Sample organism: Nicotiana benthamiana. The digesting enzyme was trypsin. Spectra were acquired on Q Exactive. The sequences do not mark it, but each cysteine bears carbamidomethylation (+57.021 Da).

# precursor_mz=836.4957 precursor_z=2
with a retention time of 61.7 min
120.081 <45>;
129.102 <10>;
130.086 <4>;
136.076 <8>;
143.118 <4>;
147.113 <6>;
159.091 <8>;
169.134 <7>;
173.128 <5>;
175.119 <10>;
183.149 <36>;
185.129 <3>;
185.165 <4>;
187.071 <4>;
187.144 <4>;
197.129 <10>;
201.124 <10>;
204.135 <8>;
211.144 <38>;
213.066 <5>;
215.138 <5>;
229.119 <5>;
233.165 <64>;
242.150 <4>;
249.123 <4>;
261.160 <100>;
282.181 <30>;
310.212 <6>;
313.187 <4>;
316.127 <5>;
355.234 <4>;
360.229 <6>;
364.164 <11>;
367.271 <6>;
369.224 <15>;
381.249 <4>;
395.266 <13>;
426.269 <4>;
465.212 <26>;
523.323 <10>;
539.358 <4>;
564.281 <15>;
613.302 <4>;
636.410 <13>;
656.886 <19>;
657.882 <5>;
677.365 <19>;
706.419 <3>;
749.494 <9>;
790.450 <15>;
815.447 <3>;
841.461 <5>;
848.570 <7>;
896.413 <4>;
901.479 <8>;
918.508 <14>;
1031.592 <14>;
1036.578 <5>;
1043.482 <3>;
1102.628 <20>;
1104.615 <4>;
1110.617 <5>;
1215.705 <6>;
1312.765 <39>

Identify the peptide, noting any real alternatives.
- IFVPLALQLLVTCGK | 99%

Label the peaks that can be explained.
* 147.11 = y1
* 204.14 = y2
* 364.16 = y3
* 465.21 = y4
* 564.28 = y5
* 677.37 = y6
* 790.45 = y7
* 918.51 = y8
* 1031.59 = y9
* 1102.63 = y10
* 1215.71 = y11
* 1312.77 = y12
* 656.89 = y12 2+
* 706.42 = y13 2+
* 261.16 = b2
* 360.23 = b3
* 129.10 = y1-H2O
* 130.09 = y1-NH3
* 901.48 = y8-NH3
* 233.17 = a2
* 169.13 = internal VP-CO
* 173.13 = internal VT-CO
* 183.15 = internal PL-CO
* 185.13 = internal LA
* 197.13 = internal VP
* 201.12 = internal VT
* 211.14 = internal PL
* 242.15 = internal LQ
* 282.18 = internal PLA
* 310.21 = internal VPL
* 313.19 = internal ALQ
* 355.23 = internal LQL
* 381.25 = internal VPLA
* 395.27 = internal PLAL
* 426.27 = internal LALQ
* 523.32 = internal PLALQ
* 636.41 = internal PLALQL
* 120.08 = immonium F